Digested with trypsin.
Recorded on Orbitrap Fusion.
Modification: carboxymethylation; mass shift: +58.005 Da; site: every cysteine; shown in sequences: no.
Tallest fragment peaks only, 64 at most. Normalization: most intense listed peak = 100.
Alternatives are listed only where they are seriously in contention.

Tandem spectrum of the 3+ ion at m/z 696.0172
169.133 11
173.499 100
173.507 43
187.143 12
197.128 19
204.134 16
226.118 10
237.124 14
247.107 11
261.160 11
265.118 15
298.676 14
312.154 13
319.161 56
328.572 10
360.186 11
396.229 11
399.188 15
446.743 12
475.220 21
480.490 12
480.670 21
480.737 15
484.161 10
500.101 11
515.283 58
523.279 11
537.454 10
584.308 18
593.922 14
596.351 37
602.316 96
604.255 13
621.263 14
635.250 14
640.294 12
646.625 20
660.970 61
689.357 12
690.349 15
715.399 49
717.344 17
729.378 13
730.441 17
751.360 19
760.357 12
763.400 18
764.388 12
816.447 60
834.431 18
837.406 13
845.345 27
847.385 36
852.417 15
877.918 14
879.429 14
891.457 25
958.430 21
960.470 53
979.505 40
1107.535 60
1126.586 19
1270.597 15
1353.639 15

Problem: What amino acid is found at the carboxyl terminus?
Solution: The residue is lysine (K).

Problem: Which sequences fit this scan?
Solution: DKPVYDELFYTLSPVN(deam)GK
Confidence in the match: 98%

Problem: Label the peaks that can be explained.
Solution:
* 169.133 = PV-CO internal
* 197.128 = PV internal
* 204.134 = y2
* 226.118 = b2-H2O
* 237.124 = YT-CO internal
* 247.107 = YT-H2O internal
* 261.160 = LF internal
* 265.118 = YT internal
* 312.154 = PVN(deam) internal
* 319.161 = y3
* 399.188 = SPVN(deam) internal
* 475.220 = PVYD internal
* 480.737 = b8^2
* 515.283 = y5
* 584.308 = y6-H2O
* 602.316 = y6
* 690.349 = p-NH3^3
* 715.399 = y7
* 717.344 = PVYDEL internal
* 816.447 = y8
* 847.385 = b7
* 960.470 = b8
* 979.505 = y9
* 1107.535 = b9
* 1126.586 = y10
* 1270.597 = b10
* 1353.639 = b11-H2O

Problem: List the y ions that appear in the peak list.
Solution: y2, y3, y5, y6, y7, y8, y9 and y10.

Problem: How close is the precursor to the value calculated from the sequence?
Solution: Calc. m/z 696.0175, error -0.4 ppm.